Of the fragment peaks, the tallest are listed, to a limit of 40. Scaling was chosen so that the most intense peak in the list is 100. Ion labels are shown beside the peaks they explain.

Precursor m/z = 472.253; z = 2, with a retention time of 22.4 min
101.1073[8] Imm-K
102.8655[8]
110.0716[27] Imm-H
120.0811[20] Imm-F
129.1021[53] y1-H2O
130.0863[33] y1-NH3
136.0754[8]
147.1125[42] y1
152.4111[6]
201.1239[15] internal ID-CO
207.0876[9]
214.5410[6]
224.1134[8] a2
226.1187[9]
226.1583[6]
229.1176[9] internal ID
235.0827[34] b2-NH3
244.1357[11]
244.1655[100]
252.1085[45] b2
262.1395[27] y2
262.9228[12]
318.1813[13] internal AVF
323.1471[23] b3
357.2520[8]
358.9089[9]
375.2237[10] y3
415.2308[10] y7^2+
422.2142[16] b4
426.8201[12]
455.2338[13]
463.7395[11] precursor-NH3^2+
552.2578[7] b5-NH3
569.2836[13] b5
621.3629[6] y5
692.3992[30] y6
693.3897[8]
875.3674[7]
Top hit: NHAVFIDK, high
PTMs: none
Formula: C43H66N12O12
Theoretical neutral mass: 942.4923 Da
Intensity explained: 67%
Backbone bonds with an ion: 7 of 7
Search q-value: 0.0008
Residues the ladder does not order: none

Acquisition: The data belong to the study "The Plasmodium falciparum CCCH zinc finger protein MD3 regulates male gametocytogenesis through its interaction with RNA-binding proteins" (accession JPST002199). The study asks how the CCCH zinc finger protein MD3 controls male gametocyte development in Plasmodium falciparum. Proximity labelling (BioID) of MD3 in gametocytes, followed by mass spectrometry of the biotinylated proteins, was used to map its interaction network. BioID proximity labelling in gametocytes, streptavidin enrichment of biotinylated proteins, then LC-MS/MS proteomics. Recorded for this sample: organism: Plasmodium falciparum. The proteins had been digested by trypsin. Acquired with HCD fragmentation.